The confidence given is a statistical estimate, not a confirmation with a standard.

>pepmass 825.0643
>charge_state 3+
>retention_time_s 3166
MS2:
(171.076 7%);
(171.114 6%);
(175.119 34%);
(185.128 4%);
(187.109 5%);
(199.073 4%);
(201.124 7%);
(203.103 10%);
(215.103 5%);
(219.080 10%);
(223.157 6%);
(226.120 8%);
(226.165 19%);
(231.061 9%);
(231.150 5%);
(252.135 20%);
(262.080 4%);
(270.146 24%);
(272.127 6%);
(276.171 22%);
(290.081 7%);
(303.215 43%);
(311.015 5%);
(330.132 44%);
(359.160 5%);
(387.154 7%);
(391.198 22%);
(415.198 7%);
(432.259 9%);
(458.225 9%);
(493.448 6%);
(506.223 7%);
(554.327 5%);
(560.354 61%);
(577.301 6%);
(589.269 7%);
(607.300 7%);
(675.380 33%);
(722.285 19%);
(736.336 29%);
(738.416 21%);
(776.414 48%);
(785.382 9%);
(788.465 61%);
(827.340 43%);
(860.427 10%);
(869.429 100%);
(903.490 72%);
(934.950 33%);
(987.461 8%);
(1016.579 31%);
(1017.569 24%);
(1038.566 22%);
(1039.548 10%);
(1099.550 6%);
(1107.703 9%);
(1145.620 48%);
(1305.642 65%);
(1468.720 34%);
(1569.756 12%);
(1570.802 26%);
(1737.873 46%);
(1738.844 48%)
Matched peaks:
175.12  y1
303.22  y2
432.26  y3
560.35  y4
675.38  y5
788.47  y6
903.49  y7
1016.58  y8
1145.62  y9
1305.64  y10
1468.72  y11
1569.76  y12
785.38  y12^2
869.43  y14^2
934.95  y15^2
276.17  b2
391.20  b3
506.22  b4
736.34  b6
860.43  y14-18^2
987.46  b9-18
187.11  int(DV-28)
215.10  int(DV)
231.06  int(DD)
252.14  int(PAT-18)
270.15  int(PAT)
290.08  int(C[Carbamidomethyl]E)
330.13  int(DDV)
359.16  int(KDD)
458.23  int(KDDV)
722.29  int(PATYC[Carbamidomethyl]E)
Proposed peptide: FKDDVMPATYC[Carbamidomethyl]EIDLDKEKR, confident
Formula: C107H169N27O36S2
Error: +1.8 ppm
Intensity explained: 66%
Source protein: Transmembrane 9 superfamily member 3 (TM9SF3, Q9HD45)
Residues the ladder does not order: F1-K2, P7-A8

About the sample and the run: Taxon: Homo sapiens. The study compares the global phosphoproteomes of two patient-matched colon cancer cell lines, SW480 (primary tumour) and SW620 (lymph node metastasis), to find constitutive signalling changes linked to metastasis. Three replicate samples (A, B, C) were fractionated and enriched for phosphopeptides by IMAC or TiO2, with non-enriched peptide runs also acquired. Conditions of this sample: material: cultured colon cancer cells; method: Q Exactive LC-MS/MS. Enzymatic digestion was performed using trypsin. Fragmentation was carried out by HCD.